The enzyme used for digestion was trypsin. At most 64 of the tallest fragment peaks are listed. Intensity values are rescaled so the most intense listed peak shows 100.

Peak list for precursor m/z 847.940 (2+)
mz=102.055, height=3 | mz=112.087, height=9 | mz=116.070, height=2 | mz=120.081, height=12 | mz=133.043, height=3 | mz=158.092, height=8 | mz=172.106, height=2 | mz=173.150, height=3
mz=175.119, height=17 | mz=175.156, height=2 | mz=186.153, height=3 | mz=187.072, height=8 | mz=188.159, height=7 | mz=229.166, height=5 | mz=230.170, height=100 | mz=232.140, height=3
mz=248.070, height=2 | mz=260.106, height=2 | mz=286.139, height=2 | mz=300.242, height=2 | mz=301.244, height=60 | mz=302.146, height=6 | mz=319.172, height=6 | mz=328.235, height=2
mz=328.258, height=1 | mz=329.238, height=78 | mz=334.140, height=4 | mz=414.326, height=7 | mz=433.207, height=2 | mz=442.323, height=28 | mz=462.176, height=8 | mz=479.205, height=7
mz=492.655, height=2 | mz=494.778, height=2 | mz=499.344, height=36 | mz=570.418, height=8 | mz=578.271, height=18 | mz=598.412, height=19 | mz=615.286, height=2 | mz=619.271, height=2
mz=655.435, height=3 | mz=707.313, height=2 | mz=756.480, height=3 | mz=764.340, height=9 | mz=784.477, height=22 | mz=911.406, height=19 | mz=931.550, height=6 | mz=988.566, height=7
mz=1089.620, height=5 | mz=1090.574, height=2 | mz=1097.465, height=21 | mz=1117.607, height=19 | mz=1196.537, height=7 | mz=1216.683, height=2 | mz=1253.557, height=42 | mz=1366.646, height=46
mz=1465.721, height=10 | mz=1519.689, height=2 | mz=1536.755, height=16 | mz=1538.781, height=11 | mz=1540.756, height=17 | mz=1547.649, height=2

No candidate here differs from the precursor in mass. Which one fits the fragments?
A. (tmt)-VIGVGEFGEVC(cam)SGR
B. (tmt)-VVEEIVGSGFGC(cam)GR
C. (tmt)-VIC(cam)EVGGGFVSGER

(tmt)-VIGVGEFGEVC(cam)SGR, labeled A. Number of matched b and y ions: 22 for A, 4 for B and 6 for C.

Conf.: 0.99
Ion assignments: 175.119 y1; 232.140 y2; 319.172 y3; 479.205 y4; 578.271 y5; 707.313 y6; 764.340 y7; 911.406 y8; 1097.465 y10; 1196.537 y11; 1253.557 y12; 1366.646 y13; 329.238 b1; 442.323 b2; 499.344 b3; 598.412 b4; 655.435 b5; 784.477 b6; 931.550 b7; 988.566 b8; 1117.607 b9; 1216.683 b10; 158.092 y1-NH3; 302.146 y3-NH3; 462.176 y4-NH3; 301.244 a1; 414.326 a2; 570.418 a4; 756.480 a6; 1089.620 a9; 187.072 internal-GE; 248.070 internal-C(cam)S; 260.106 internal-VC(cam); 286.139 internal-VGE; 334.140 internal-GEF; 433.207 internal-VGEF; 102.055 immonium E; 112.087 immonium R-NH3; 120.081 immonium F; 133.043 immonium C(cam); 230.170 whole tag